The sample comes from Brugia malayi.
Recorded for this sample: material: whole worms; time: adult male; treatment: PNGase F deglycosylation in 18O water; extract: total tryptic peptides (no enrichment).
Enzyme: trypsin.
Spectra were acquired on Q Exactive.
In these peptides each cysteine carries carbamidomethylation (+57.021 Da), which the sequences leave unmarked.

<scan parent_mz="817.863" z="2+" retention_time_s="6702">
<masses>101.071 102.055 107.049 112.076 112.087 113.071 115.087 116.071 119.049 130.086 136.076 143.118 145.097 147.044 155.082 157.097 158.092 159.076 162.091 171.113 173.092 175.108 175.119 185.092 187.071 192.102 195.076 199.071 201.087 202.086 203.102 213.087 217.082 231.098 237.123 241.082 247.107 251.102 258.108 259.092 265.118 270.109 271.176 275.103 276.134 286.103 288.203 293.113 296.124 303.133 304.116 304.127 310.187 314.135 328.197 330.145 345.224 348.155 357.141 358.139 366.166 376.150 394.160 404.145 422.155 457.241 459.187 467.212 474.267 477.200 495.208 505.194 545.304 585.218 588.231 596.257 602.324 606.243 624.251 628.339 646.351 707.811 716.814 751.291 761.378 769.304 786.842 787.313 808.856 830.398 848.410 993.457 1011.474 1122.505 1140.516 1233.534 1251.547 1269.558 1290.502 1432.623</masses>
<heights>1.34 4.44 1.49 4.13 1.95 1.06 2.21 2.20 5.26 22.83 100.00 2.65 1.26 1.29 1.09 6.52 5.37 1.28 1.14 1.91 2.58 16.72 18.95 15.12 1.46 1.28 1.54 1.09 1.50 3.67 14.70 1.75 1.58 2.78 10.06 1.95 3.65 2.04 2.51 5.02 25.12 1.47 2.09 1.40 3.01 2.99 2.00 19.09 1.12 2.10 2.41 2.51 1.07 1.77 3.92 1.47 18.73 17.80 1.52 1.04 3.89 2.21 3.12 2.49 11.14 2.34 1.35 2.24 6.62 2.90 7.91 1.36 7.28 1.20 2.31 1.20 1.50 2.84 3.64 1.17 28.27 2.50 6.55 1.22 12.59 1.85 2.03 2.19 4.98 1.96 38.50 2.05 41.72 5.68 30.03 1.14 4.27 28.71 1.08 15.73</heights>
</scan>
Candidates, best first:
  TTYEEYSDTAEGLR (secure)
Mods: none; Chemical formula: C69H103N17O29; Calculated mass: 1633.7108 Da; Bonds covered: 12 of 13; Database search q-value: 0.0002
Identified fragments: 102.055 [Imm-E] | 112.087 [Imm-R-NH3] | 136.076 [Imm-Y] | 143.118 [internal GL-CO] | 145.097 [internal TA-CO] | 155.082 [internal TA-H2O] | 158.092 [y1-NH3] | 159.076 [internal EG-CO] | 171.113 [internal GL] | 173.092 [internal TA] | 175.108 [a2] | 175.119 [y1] | 185.092 [b2-H2O] | 187.071 [internal EG] | 199.071 [internal DT-H2O] | 201.087 [internal AE] | 203.102 [b2] | 217.082 [internal DT] | 231.098 [internal EE-CO] | 237.123 [internal TY-CO] | 241.082 [internal EE-H2O] | 247.107 [internal TY-H2O] | 251.102 [internal YS] | 258.108 [internal AEG] | 259.092 [internal EE] | 265.118 [internal TY] | 271.176 [y2-NH3] | 275.103 [internal YE-H2O] | 286.103 [internal SDT-H2O] | 288.203 [y2] | 293.113 [internal YE] | 304.116 [internal SDT] | 328.197 [y3-NH3] | 345.224 [y3] | 348.155 [b3-H2O] | 366.166 [b3] | 376.150 [internal TYE-H2O] | 394.160 [internal TYE] | 404.145 [internal YEE-H2O] | 422.155 [internal YEE] | 457.241 [y4-NH3] | 467.212 [a4] | 474.267 [y4] | 477.200 [b4-H2O] | 495.208 [b4] | 545.304 [y5] | 585.218 [internal YEEY] | 596.257 [a5] | 606.243 [b5-H2O] | 624.251 [b5] | 628.339 [y6-H2O] | 646.351 [y6] | 707.811 [y12-H2O 2+] | 716.814 [y12 2+] | 761.378 [y7] | 769.304 [b6-H2O] | 787.313 [b6] | 808.856 [prec-H2O 2+] | 830.398 [y8-H2O] | 848.410 [y8] | 993.457 [y9-H2O] | 1011.474 [y9] | 1122.505 [y10-H2O] | 1140.516 [y10] | 1251.547 [y11-H2O] | 1269.558 [y11] | 1290.502 [b11] | 1432.623 [y12]